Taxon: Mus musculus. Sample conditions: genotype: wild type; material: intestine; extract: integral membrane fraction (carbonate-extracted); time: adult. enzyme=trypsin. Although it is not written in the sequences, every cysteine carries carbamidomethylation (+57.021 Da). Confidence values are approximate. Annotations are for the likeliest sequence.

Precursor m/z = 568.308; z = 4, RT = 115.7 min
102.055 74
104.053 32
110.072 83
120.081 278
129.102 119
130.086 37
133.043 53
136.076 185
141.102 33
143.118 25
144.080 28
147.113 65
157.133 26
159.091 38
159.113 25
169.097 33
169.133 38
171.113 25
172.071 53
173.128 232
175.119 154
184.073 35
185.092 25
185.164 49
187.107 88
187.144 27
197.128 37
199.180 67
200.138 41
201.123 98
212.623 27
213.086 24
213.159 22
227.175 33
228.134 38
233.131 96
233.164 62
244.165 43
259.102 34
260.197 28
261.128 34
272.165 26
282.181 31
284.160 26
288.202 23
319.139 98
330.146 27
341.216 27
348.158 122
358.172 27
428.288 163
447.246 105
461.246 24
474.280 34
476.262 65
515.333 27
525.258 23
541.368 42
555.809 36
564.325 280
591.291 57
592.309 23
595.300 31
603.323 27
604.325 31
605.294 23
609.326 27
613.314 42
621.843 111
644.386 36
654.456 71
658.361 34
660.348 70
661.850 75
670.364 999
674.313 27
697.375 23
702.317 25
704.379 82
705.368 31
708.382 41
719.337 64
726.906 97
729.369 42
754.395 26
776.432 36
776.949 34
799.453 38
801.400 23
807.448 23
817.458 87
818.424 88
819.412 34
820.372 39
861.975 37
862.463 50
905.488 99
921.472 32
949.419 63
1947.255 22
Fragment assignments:
  104.053 M immonium
  110.072 H immonium
  120.081 F immonium
  172.071 internal GN
  173.128 a2+
  175.119 y1+
  185.092 internal PD-CO
  185.164 internal VL-CO
  200.138 internal IN-CO
  201.123 b2+
  213.086 internal PD
  213.159 internal VL
  228.134 internal IN
  233.131 internal IM[Oxidation]-CO
  259.102 internal SGN
  261.128 internal IM[Oxidation]
  284.160 b3-CH4SO+
  288.202 y2+
  330.146 b3-H2O+
  341.216 internal INL
  348.158 b3+
  358.172 internal SGNV
  447.246 y11+++
  461.246 b4+
  476.262 internal ATRF
  515.333 y4+
  555.809 y9-NH3++
  564.325 y9++
  605.294 b6+
  613.314 y10-NH3++
  621.843 y10++
  661.850 y11-NH3++
  670.364 y11++
  702.317 b7-NH3+
  719.337 b7+
  726.906 y12++
  776.432 y13++
  799.453 y6+
  801.400 b15-NH3++
  861.975 y15++
  905.488 y16++
Proposed peptides:
  SIM[Oxidation]ISGNVLPDATRFHINLR | 0.99
Chemical formula: C99H164N30O29S
Backbone bonds with an ion: 14 of 19
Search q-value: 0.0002
Source protein: Galectin-9 (Lgals9, O08573)
Protein positions: 238-257
Taxon: Mus musculus
Residues the ladder does not order: S1-I2, A12-R14, F15-H16, I17-N18